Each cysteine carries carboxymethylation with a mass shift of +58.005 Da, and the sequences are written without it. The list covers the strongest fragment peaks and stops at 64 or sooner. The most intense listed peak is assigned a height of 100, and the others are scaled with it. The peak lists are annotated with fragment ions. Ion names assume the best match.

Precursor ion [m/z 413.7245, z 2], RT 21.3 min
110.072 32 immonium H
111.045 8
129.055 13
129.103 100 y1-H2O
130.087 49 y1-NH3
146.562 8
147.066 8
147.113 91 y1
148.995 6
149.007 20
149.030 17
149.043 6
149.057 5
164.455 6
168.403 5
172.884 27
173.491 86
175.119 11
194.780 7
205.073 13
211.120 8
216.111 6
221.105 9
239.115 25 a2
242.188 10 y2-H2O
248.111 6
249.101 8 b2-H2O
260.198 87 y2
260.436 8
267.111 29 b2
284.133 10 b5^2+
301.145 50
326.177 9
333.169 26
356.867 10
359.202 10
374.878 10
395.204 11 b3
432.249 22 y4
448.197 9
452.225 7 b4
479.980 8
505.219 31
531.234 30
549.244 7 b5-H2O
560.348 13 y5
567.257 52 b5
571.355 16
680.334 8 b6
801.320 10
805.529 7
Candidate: (fo)-THKGDIK
P(correct): 90%
PTMs: formylation on the N-terminus; Explained intensity: 52%; Cleavages seen: 5 of 6; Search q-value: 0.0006; Species: Homo sapiens; Neutral mass: 825.434 Da; Order taken from the database: T1-H2

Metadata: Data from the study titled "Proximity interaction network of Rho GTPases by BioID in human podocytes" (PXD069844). Sample from Homo sapiens. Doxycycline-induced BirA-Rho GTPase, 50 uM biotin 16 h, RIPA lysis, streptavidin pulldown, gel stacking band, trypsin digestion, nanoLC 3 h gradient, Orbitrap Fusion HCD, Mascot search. Sample details: material: immortalized podocytes, streptavidin pulldown; treatment: BioID bait Rac1; genotype: wild type. Proteolysis: trypsin. Spectra were acquired on Orbitrap Fusion.